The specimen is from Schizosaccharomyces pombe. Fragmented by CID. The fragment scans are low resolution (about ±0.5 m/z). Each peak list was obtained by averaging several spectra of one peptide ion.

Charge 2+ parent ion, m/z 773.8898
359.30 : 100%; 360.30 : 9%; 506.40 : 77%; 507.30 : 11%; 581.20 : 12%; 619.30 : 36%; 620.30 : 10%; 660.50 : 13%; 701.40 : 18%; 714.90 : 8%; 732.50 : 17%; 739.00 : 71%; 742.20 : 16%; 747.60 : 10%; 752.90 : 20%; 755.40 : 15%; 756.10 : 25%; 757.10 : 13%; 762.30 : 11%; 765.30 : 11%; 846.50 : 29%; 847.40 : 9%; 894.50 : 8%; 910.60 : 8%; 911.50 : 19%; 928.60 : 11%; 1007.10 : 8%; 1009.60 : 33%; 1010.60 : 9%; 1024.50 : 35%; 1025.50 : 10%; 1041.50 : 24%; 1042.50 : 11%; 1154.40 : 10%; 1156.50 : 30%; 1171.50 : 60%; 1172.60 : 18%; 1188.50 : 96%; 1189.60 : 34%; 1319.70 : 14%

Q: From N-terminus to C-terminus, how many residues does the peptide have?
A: Its length is 12 residues.

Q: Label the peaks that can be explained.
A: 359.30 is y3 +PSR; 506.40 is y4 +M[Oxidation]; 619.30 is y5 +L; 732.50 is y6 +L; 846.50 is y7 +N; 1009.60 is y8 +Y; 1156.50 is y9 +F; 1319.70 is y10 +Y; 660.50 is y10^2+; 701.40 is b5; 928.60 is b7 +NL; 1041.50 is b8 +L; 1188.50 is b9 +M[Oxidation]; 911.50 is b7-17; 360.30 is y3 iso1; 507.30 is y4 iso1; 620.30 is y5 iso1; 847.40 is y7 iso1; 1010.60 is y8 iso1; 1042.50 is b8 iso1; 1189.60 is b9 iso1

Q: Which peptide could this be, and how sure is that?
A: LNYFYNLLM[Oxidation]PSR
P(correct): 99%

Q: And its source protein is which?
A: TPR repeat-containing protein C19B12.01 (SPAC19B12.01, O36033), residues 421 to 432.

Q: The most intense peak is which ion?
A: m/z 359.30 is assigned as y3, that is, the last 3 residues (PSR), charge 1+.

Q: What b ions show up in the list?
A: b5, b7, b8 and b9.

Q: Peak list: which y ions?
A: y3, y4, y5, y6, y7, y8, y9 and y10.